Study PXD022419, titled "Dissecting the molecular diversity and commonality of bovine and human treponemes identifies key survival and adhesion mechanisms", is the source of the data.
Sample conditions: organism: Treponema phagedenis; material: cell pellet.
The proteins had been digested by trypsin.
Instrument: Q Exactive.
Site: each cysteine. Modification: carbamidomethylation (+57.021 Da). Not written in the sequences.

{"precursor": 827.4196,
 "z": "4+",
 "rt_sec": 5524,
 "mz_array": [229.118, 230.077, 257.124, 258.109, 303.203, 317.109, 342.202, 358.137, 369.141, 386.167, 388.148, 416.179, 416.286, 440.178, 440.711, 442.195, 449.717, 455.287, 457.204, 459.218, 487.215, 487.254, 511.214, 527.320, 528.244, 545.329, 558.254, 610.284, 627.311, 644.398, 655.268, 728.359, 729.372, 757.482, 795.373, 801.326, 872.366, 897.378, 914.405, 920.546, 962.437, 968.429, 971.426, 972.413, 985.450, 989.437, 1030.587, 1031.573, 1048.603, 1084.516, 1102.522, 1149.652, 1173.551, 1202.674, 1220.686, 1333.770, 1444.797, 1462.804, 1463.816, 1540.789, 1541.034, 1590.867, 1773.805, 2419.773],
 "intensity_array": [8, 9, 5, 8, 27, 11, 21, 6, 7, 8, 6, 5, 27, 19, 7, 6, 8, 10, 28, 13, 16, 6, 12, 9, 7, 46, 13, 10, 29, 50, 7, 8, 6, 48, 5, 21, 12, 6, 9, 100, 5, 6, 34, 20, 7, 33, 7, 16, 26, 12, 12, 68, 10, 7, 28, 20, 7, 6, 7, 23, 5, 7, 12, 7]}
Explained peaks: y8 920.546, y10 1149.652, y6 644.398, y7 757.482, y5 545.329, b10-H2O 971.426, b10 989.437, b7 627.311, internal DNVQ 457.204, y11 1220.686, y4 416.286, y3 303.203, y9 1048.603, internal LVE 342.202, y12 1333.770, b10-NH3 972.413, y9-NH3 1031.573, b11 1102.522, b11-H2O 1084.516, b6-NH3 511.214, b18 1773.805, internal SDN 317.109, b12 1173.551, b7-NH3 610.284, internal LVEL 455.287, internal DN 230.077, y5-H2O 527.320, internal QGAE 386.167, internal GAE 258.109, b8 728.359, internal VE 229.118, b6 528.244, y15 1590.867, y13+i 1463.816, y11-H2O 1202.674, y9-H2O 1030.587, y13-H2O 1444.797, y13 1462.804, internal ASDN 388.148, internal N[+0.9840]GAN 358.137, internal QGA 257.124, internal SDNV 416.179
Candidate: AVN[+0.9840]GANVTCTIASDNVQGAELATQYLVELVGK (85%)
Modified residues: deamidation on N3; Chemical formula: C141H232N38O51S; Calculated monoisotopic mass: 3305.6449 Da; Mass error: +1.3 ppm; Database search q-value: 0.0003; Order not fixed by the main ion series: A1-N6, C9-T10, S13-Q17, V30-K32